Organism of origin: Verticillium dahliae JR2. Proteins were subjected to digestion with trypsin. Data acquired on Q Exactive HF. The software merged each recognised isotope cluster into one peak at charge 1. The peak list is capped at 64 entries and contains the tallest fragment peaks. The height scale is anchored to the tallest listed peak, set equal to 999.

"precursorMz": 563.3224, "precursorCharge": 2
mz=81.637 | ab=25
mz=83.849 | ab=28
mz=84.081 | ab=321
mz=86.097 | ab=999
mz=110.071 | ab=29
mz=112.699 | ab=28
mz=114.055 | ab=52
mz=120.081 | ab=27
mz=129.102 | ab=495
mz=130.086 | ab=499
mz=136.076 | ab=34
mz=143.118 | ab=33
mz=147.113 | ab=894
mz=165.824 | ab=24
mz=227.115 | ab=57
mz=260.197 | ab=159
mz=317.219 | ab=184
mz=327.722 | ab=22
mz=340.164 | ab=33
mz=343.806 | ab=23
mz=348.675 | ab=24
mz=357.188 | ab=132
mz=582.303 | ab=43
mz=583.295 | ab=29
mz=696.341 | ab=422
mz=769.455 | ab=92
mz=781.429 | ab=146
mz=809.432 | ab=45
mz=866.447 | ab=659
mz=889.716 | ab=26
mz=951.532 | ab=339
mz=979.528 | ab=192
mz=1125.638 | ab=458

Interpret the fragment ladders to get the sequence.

With a charge of 2+, the precursor at m/z 563.3224 amounts to 1124.630 Da as a neutral molecule.

y series, read from the C-terminus, starting from water plus a proton (19.018):
y1 147.113: +128.095 = K
y2 260.197: +113.084 = L/I
y3 317.219: +57.022 = G
y? 769.455: +452.236 = a gap that this step does not resolve
From the last y ion up to MH+: 356.18 = a gap that this step does not resolve

b ions in order from the N-terminus, measured from a proton (1.007):
b1 114.055: +113.048 = A with the terminal +42.01
b3 357.188: +243.133 = tentatively D + K, or R + S, order unknown
b5 582.303: +225.115 = tentatively P + Q, order unknown
b6 696.341: +114.038 = N
b7 809.432: +113.091 = L/I
b8 866.447: +57.015 = G
b9 979.528: +113.081 = L/I
Step from the final b ion to the whole peptide (MH+ - H2O): 128.10 = K

Result: (ac)-A(243.133 Da)(225.115 Da)NLGLK, incomplete where a mass is shown. L stands for leucine or isoleucine, which have the same mass.

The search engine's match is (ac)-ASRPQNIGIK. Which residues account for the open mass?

243.133 Da is SR, whose residues add up to 243.133.
225.115 Da is PQ, whose residues add up to 225.111.
Whole peptide: calculated 1124.630 Da, measured 1124.630.

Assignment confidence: near certain, 99%
What each peak is: 86.097 = L/I immonium, 147.113 = y_1, 866.447 = b_8, 130.086 = y_1-17, 129.102 = y_1-18, 1125.638 = precursor, 696.341 = b_6, 951.532 = a_9, 84.081 = K-17 immonium, 979.528 = b_9, 317.219 = y_3, 260.197 = y_2, 781.429 = a_7, 357.188 = b_3, 769.455 = y_7, 114.055 = b_1, 809.432 = b_7, 582.303 = b_5, 340.164 = b_3-17, 348.675 = b_6^2